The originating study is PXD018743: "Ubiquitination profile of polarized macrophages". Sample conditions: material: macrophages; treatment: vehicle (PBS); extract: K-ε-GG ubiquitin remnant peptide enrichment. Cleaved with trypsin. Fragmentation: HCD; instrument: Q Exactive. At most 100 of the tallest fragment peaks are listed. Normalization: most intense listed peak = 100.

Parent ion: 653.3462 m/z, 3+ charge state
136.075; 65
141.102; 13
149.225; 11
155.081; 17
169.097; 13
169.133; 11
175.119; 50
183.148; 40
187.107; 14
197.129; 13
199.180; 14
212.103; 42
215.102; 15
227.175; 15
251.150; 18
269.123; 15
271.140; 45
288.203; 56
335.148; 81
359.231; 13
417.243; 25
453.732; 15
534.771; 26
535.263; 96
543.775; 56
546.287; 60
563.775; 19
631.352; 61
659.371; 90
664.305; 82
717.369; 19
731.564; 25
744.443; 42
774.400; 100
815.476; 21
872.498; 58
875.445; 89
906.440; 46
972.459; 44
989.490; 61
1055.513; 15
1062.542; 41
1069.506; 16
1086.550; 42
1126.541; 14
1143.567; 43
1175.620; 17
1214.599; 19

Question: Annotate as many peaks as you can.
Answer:
- internal-GP, 155.081
- y1, 175.119
- internal-LL-28, 199.180
- internal-PN, 212.103
- internal-LL, 227.175
- internal-GPN, 269.123
- y2, 288.203
- y3, 417.243
- y9-18^2+, 534.771
- y9-17^2+, 535.263
- y9^2+, 543.775
- y4, 546.287
- y10-17^2+, 563.775
- b4, 631.352
- y5, 659.371
- b5, 744.443
- y6, 774.400
- b6, 815.476
- b7, 872.498
- y7, 875.445
- y8-17, 972.459
- y8, 989.490
- y9-17, 1069.506
- y9, 1086.550
- y10-17, 1126.541
- y10, 1143.567
- y11, 1214.599

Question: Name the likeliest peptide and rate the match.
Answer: FK(+114.04)QLLAGPNTDLEELR, fairly confident, 90%